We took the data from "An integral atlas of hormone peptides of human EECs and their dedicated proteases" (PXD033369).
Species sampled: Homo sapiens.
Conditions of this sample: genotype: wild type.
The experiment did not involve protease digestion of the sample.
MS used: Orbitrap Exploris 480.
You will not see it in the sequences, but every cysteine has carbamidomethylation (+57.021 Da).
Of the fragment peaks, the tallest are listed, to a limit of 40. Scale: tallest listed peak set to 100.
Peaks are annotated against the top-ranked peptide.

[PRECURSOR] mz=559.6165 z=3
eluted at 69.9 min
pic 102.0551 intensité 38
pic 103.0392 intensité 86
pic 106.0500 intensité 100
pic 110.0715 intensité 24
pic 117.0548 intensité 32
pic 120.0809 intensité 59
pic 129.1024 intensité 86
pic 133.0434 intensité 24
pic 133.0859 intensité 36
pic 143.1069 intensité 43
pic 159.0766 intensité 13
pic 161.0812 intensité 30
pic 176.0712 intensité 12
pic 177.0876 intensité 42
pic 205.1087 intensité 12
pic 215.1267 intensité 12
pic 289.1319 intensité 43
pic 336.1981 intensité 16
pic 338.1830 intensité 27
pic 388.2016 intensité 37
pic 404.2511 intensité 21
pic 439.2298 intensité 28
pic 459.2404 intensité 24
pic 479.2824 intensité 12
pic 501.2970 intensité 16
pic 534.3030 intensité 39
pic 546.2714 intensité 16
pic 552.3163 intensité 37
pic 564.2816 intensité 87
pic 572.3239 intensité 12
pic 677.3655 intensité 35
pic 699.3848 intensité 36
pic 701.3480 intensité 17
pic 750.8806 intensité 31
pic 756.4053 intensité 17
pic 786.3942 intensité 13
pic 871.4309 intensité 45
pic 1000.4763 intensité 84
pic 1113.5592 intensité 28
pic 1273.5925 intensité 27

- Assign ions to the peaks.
  106.0500 [y1 +S], 177.0876 [y2 +A], 404.2511 [y4 +KV], 564.2816 [y5 +C], 677.3655 [y6 +L], 338.1830 [b3 +SLH], 439.2298 [b4 +T], 552.3163 [b5 +L], 699.3848 [b6 +F], 756.4053 [b7 +G], 871.4309 [b8 +D], 1000.4763 [b9 +E], 1113.5592 [b10 +L], 1273.5925 [b11 +C], 701.3480 [b12++ +K], 750.8806 [b13++ +V], 786.3942 [b14++ +A], 159.0766 [y2-H2O], 546.2714 [y5-H2O], 534.3030 [b5-H2O], 289.1319 [internal-CK], 388.2016 [internal-CKV], 459.2404 [internal-CKVA], 102.0551 [imm E], 110.0715 [imm H], 120.0809 [imm F], 133.0434 [imm C(cam)]

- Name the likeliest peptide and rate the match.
  1. SLHTLFGDELCKVAS - confident, 99%

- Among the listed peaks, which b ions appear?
  b3, b4, b5, b6, b7, b8, b9, b10, b11, b12, b13 and b14.

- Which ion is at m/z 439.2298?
  Peak at m/z 439.2298, assigned b4: the first 4 residues (SLHT), charge 1+.

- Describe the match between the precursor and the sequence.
  Calc. m/z 559.6153, error +2.2 ppm.

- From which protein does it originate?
  Albumin (ALB, P02769, Bos taurus), residues 89 to 103.